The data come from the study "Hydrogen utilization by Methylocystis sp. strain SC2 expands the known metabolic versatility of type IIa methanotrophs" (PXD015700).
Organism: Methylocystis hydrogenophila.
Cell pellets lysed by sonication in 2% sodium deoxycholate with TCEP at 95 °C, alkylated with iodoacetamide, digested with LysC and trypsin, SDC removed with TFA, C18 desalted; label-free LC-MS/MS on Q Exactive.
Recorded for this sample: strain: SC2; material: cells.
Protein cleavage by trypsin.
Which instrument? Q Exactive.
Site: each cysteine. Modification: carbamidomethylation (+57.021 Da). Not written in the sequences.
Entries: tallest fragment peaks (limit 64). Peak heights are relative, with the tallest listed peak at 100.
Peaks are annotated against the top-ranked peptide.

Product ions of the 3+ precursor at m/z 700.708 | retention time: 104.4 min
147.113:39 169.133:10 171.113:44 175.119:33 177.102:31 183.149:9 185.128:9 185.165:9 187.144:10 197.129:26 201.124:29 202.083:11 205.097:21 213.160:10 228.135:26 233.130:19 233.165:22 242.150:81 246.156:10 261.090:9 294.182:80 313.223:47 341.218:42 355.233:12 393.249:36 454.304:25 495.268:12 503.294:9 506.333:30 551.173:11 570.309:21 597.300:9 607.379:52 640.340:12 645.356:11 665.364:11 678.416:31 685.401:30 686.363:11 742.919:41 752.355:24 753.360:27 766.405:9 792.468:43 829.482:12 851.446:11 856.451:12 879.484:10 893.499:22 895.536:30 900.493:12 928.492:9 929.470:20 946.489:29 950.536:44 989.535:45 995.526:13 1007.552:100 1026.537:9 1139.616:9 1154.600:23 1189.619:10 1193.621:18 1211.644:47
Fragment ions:
147.113  y1
171.113  b2
177.102  internal-FG-28
185.165  internal-VL-28
197.129  y3(2+)
201.124  internal-LS
202.083  internal-SN
205.097  internal-FG
213.160  internal-VL
228.135  internal-GAV
242.150  b3
294.182  y2
313.223  a4
341.218  b4
393.249  y3
454.304  b5
495.268  y10-18(2+)
506.333  y4
607.379  y5
678.416  y6
792.468  y7
893.499  y8
928.492  b10-18
929.470  b10-17
946.489  b10
950.536  y9
989.535  y10-18
1007.552  y10
1154.600  y11
1189.619  b13-18
1193.621  y12-18
1211.644  y12
Peptide call: LGAVLSNSFGFGGTNATLVFK
Conf.: firm
Other candidates: none found
Formula: C97H150N24O28 | Monoisotopic mass: 2099.1051 Da | Cleavages seen: 16 of 20 | Observed mass: 2099.102 Da